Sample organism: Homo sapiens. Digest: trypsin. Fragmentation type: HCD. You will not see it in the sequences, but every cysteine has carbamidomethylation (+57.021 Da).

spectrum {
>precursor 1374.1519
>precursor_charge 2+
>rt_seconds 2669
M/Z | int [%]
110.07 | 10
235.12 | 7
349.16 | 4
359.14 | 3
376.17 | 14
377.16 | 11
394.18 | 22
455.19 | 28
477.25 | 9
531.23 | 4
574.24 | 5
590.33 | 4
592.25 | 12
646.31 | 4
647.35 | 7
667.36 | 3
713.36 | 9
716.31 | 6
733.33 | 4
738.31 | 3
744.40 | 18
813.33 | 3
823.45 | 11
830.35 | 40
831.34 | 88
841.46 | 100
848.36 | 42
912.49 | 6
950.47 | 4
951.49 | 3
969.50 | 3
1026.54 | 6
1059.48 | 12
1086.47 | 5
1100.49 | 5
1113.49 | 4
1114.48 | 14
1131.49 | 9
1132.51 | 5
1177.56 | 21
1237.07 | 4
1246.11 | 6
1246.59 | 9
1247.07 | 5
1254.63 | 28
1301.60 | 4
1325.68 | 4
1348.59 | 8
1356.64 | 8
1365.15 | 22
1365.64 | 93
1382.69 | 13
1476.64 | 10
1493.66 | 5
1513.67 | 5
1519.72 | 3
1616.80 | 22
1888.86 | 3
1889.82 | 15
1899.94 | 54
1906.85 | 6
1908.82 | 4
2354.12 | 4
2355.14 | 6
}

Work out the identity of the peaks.
  477.25 y4
  590.33 y5 +L
  647.35 y6 +G
  744.40 y7 +P
  841.46 y8 +P
  912.49 y9 +A
  969.50 y10 +G
  1026.54 y11 +G
  1254.63 y13 +PM
  1325.68 y14 +A
  1382.69 y15 +G
  1519.72 y16 +H
  1616.80 y17 +P
  1899.94 y19 +PW
  950.47 y19^2+
  2354.12 y25
  1177.56 y25^2+
  1246.11 y26^2+ +H
  394.18 b3 +QQH
  733.33 b8
  848.36 b9 +D
  1131.49 b11 +PW
  1493.66 b15
  1906.85 b20
  823.45 y8-18
  1237.07 y26-18^2+
  1301.60 y27-17^2+
  376.17 b3-18
  377.16 b3-17
  531.23 b5-17
  716.31 b8-17
  830.35 b9-18
  831.34 b9-17
  1113.49 b11-18
  1114.48 b11-17
  1348.59 b13-17
  1476.64 b15-17
  1889.82 b20-17
  1365.15 parent-18^2+
  1365.64 parent-17^2+
  235.12 internal HP
  349.16 internal HPGG
  455.19 internal PGGGAD
  646.31 internal PWPHGA
  110.07 immonium H
  2355.14 y25 isotope

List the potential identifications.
{"QQHPGGGADPWPHGAPMGGAPPGLGSWK": "99%"}